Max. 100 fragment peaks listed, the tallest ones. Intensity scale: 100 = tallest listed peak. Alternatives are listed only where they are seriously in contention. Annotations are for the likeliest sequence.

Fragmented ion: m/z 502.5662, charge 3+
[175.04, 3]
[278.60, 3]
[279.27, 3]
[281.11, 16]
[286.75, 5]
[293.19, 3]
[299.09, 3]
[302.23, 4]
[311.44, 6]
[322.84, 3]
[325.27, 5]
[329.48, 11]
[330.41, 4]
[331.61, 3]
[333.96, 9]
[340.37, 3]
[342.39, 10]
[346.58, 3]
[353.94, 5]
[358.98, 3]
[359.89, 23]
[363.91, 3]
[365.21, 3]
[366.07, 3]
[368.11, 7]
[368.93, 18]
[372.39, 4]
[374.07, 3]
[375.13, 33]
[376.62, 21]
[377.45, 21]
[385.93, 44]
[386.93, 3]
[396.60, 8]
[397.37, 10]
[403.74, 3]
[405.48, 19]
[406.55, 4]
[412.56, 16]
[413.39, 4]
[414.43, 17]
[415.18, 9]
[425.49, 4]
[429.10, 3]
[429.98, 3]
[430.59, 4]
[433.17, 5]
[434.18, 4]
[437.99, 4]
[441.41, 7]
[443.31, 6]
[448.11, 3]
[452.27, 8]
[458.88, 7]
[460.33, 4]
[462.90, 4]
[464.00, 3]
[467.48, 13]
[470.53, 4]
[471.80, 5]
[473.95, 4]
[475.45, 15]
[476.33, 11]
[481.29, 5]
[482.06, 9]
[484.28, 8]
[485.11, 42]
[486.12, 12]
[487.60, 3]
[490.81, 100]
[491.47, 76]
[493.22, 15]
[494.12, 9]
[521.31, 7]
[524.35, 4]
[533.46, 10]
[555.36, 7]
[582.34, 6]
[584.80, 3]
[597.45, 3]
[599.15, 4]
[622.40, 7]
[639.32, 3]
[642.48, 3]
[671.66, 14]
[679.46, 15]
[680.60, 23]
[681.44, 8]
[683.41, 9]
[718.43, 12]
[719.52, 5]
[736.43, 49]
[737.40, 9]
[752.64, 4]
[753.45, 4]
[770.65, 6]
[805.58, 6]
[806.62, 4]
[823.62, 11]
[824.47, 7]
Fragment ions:
521.31,y4
622.40,y5
679.46,y6
736.43,y7
368.93,y7(2+)
823.62,y8
412.56,y8(2+)
533.46,y10(2+)
441.41,b4
555.36,b5
683.41,b6
385.93,b7(2+)
414.43,b8(2+)
493.22,b10(2+)
680.60,b13(2+)
467.48,y9-H2O(2+)
405.48,b8-H2O(2+)
342.39,b6(2+) or b3
737.40,y7 M+1
824.47,y8 M+1
First choice: GM(+15.99)HVNQSGGTNLM(+15.99)K
Match confidence: 99%
Modifications: oxidation on M2 and oxidation on M13; Molecular formula: C59H100N20O22S2; Precursor mass error: +0.3 ppm; Precursor neutral mass: 1504.677 Da

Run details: The study covers Bathymodiolus thermophilus and Bathymodiolus azoricus. Conditions of this sample: material: gill tissue. Peptides were produced with trypsin as the protease. Low-resolution MS/MS; allow 0.5 m/z on fragment masses.